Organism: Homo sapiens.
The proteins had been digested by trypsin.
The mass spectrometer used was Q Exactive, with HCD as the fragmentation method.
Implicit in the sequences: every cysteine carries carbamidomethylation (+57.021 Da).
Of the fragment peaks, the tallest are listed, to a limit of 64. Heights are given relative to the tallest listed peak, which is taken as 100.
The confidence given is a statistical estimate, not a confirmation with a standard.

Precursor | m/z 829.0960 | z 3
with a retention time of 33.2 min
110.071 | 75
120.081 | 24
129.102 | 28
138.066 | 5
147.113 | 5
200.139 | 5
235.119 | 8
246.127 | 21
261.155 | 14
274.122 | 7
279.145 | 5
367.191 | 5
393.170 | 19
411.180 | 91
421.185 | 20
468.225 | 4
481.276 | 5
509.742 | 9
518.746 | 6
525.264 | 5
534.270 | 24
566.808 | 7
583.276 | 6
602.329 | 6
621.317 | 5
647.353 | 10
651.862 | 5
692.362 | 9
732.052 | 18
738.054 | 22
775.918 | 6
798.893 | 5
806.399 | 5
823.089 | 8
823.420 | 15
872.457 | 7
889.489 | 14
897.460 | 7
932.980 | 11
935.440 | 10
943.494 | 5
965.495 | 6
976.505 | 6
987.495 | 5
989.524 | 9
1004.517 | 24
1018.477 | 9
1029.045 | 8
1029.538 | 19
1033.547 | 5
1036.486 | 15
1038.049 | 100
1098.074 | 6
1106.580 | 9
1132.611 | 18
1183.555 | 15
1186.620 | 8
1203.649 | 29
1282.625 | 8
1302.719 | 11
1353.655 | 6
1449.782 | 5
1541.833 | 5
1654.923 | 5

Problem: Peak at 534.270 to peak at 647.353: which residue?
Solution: Subtraction gives 113.083, which matches the residue mass of leucine or isoleucine (L/I) (113.084).

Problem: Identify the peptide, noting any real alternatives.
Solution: CLHPLANETFVAKDNKILCNK
Certainty: high, 99%

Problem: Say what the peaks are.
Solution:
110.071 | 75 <Imm-H>
120.081 | 24 <Imm-F>
129.102 | 28 <y1-18>
138.066 | 5 <?>
147.113 | 5 <y1>
200.139 | 5 <internal-AK>
235.119 | 8 <internal-HP>
246.127 | 21 <a2>
261.155 | 14 <y2>
274.122 | 7 <b2>
279.145 | 5 <?>
367.191 | 5 <?>
393.170 | 19 <b3-18>
411.180 | 91 <b3>
421.185 | 20 <y3>
468.225 | 4 <b8^2+>
481.276 | 5 <?>
509.742 | 9 <b9-18^2+>
518.746 | 6 <b9^2+>
525.264 | 5 <internal-PLANE>
534.270 | 24 <y4>
566.808 | 7 <y9^2+>
583.276 | 6 <b10-18^2+>
602.329 | 6 <y10^2+>
621.317 | 5 <b5>
647.353 | 10 <y5>
651.862 | 5 <y11^2+>
692.362 | 9 <?>
732.052 | 18 <?>
738.054 | 22 <y19^3+>
775.918 | 6 <y13^2+>
798.893 | 5 <b14^2+>
806.399 | 5 <b7>
823.089 | 8 <precursor-18^3+>
823.420 | 15 <precursor-17^3+>
872.457 | 7 <y7-17>
889.489 | 14 <y7>
897.460 | 7 <y15^2+>
932.980 | 11 <y16^2+>
935.440 | 10 <b8>
943.494 | 5 <?>
965.495 | 6 <?>
976.505 | 6 <b17^2+>
987.495 | 5 <y8-17>
989.524 | 9 <y17^2+>
1004.517 | 24 <y8>
1018.477 | 9 <b9-18>
1029.045 | 8 <y18-18^2+>
1029.538 | 19 <y18-17^2+>
1033.547 | 5 <?>
1036.486 | 15 <b9>
1038.049 | 100 <y18^2+>
1098.074 | 6 <y19-17^2+>
1106.580 | 9 <y19^2+>
1132.611 | 18 <y9>
1183.555 | 15 <b10>
1186.620 | 8 <y10-17>
1203.649 | 29 <y10>
1282.625 | 8 <b11>
1302.719 | 11 <y11>
1353.655 | 6 <b12>
1449.782 | 5 <y12>
1541.833 | 5 <?>
1654.923 | 5 <?>